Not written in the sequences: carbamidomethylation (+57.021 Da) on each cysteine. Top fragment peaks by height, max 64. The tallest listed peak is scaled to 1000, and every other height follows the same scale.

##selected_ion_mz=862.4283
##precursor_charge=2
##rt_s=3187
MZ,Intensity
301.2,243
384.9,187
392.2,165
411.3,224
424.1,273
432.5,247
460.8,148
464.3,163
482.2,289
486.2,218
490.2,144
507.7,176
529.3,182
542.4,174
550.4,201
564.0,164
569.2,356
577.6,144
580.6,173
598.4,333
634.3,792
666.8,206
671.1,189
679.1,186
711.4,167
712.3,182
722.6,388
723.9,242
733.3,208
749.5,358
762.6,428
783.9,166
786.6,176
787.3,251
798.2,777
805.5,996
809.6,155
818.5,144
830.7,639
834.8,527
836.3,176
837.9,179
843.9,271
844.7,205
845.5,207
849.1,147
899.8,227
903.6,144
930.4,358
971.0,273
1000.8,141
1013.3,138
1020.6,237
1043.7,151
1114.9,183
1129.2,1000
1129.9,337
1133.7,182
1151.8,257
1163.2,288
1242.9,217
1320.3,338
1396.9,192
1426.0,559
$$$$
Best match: CTGYIPIVDAVMDAAK
Match probability: 85%
Mods: only the fixed ones | Formula: C75H122N18O24S2 | Calculated monoisotopic mass: 1722.8321 Da | Mass error: +5.8 ppm | Explained intensity: 18% | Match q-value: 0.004 | Residues whose order the peaks leave open: C1-Y4, P6-I7, V8-A10, V11-K16
Identified fragments: b3-H2O 301.2 | b4-H2O 464.3 | b4 482.2 | y6 634.3 | b7-H2O 787.3 | b7 805.5 | y11 1129.9 | y12 1242.9

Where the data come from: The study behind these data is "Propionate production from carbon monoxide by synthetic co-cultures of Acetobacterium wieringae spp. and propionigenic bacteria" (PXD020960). Species in the dataset: Acetobacterium wieringae and Anaerotignum neopropionicum DSM 3847. The proteins were cleaved with trypsin. Run on LTQ Orbitrap, fragmented with CID. The fragment scans are low resolution (about ±0.5 m/z).